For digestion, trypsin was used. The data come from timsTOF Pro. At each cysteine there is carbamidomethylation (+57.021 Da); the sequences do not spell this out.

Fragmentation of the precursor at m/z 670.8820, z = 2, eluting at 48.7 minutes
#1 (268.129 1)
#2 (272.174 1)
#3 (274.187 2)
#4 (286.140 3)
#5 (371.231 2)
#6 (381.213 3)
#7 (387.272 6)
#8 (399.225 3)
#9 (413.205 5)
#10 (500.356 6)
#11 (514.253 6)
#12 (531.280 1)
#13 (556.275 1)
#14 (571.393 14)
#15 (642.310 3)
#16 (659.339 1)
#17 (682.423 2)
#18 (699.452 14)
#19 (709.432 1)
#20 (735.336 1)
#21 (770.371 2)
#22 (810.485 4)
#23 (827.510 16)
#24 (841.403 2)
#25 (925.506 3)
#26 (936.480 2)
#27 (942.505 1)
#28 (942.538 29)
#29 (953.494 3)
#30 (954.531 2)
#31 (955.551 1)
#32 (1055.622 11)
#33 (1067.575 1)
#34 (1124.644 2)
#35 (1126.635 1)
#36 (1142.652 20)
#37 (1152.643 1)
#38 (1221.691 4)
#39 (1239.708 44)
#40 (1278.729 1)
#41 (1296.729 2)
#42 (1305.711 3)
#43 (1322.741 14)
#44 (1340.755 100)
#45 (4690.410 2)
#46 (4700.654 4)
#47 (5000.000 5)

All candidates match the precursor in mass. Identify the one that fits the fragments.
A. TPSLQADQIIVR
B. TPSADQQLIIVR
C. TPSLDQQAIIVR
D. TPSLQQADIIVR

Answer: C (TPSLDQQAIIVR).

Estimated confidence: 99%
Annotated peaks:
| m/z | ion |
|---|---|
| 268.129 | b3-H2O |
| 274.187 | y2 |
| 286.140 | b3 |
| 371.231 | a4 |
| 381.213 | b4-H2O |
| 387.272 | y3 |
| 399.225 | b4 |
| 413.205 | int PSLD |
| 500.356 | y4 |
| 514.253 | b5 |
| 571.393 | y5 |
| 642.310 | b6 |
| 682.423 | y6-NH3 |
| 699.452 | y6 |
| 770.371 | b7 |
| 810.485 | y7-NH3 |
| 827.510 | y7 |
| 841.403 | b8 |
| 925.506 | y8-NH3 |
| 936.480 | b9-H2O |
| 942.538 | y8 |
| 1055.622 | y9 |
| 1067.575 | b10 |
| 1124.644 | y10-H2O |
| 1142.652 | y10 |
| 1221.691 | y11-H2O |
| 1239.708 | y11 |
| 1340.755 | p |